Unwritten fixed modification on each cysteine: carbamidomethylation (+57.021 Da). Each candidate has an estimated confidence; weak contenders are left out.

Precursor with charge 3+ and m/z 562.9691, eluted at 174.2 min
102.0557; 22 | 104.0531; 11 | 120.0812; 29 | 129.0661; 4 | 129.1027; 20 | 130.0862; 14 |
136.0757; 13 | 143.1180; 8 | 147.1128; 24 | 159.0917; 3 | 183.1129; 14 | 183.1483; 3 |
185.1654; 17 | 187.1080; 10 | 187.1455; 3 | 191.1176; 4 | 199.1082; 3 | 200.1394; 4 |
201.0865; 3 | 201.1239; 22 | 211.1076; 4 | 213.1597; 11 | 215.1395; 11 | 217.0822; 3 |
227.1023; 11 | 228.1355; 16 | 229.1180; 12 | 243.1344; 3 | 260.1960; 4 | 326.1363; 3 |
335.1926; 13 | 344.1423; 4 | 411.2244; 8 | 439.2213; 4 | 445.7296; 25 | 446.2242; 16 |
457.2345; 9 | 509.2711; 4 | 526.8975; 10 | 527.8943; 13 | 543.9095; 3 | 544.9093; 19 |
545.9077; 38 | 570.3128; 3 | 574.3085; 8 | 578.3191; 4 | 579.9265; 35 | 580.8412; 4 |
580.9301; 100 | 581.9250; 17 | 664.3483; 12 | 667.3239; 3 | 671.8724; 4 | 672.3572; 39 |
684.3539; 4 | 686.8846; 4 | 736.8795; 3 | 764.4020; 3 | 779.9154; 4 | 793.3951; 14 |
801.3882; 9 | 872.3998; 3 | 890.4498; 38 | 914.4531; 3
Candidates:
- EVDILNLPESELSTK	0.99
Calculated mass: 1685.8723 Da; Precursor error: +7.8 ppm; Explained intensity: 32%; Source protein: AT-rich interactive domain-containing protein 4A (ARID4A, P29374); Protein positions: 231-245; Protein's organism: Homo sapiens; Precursor neutral mass: 1685.885 Da; Residues whose order the peaks leave open: E1-V2, S10-L12, S13-T14
Explained peaks:
a1 102.0557
y1-18 129.1027
y1-17 130.0862
y1 147.1128
y3-18(2+) 159.0917
a2 201.1239
b2-18 211.1076
b2 229.1180
b3-18 326.1363
y3 335.1926
b3 344.1423
b4-18 439.2213
y8(2+) 445.7296
b4 457.2345
b5 570.3128
y6 664.3483
b6-17 667.3239
b6 684.3539
y7 793.3951
y8 890.4498

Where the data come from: Source species: Homo sapiens. Experimental condition: material: colorectal tissue, microdissected cells (FFPE); clinical group: cancer. The proteins were cleaved with trypsin. Precursor fragmentation: HCD.